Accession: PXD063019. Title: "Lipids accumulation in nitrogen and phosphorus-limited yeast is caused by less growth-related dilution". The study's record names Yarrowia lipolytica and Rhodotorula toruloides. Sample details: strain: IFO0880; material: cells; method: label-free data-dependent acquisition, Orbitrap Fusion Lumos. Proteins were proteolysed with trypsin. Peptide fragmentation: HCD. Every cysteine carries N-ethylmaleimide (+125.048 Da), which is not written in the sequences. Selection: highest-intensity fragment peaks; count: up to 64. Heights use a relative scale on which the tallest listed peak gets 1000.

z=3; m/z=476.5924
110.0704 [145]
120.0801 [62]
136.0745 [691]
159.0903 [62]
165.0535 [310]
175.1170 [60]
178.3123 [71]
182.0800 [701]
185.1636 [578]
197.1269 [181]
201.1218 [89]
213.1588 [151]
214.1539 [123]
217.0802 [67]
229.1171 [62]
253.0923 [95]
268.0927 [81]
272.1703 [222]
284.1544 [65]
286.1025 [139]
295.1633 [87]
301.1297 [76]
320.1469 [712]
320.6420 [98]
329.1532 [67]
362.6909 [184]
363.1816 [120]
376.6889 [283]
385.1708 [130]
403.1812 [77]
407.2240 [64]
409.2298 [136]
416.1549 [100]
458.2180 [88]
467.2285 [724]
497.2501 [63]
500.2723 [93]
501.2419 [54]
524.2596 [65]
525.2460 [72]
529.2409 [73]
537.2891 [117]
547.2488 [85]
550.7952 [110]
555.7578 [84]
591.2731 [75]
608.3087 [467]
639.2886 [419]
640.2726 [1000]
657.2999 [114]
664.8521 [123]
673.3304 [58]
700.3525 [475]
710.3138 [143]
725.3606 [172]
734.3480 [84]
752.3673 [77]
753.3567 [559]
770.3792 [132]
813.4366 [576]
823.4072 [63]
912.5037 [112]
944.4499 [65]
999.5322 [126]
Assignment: VIDTSVIYQHPR
Match confidence: 65%
Other contenders: VIDTSVLYQHPR (35%)
Fragment assignments, assuming the first:
| m/z | ion |
|---|---|
| 136.0745 | immonium Y |
| 185.1636 | a2 |
| 813.4366 | y6 |
| 700.3525 | y5 |
| 608.3087 | y10++ |
| 272.1703 | y2 |
| 213.1588 | b2 |
| 110.0704 | immonium H |
| 409.2298 | y3 |
| 999.5322 | y8 |
| 664.8521 | y11++ |
| 537.2891 | y4 |
| 912.5037 | y7 |
| 550.7952 | y9++ |
| 500.2723 | y8++ |
| 403.1812 | int. DTSV |
| 407.2240 | y6++ |
| 175.1170 | y1 |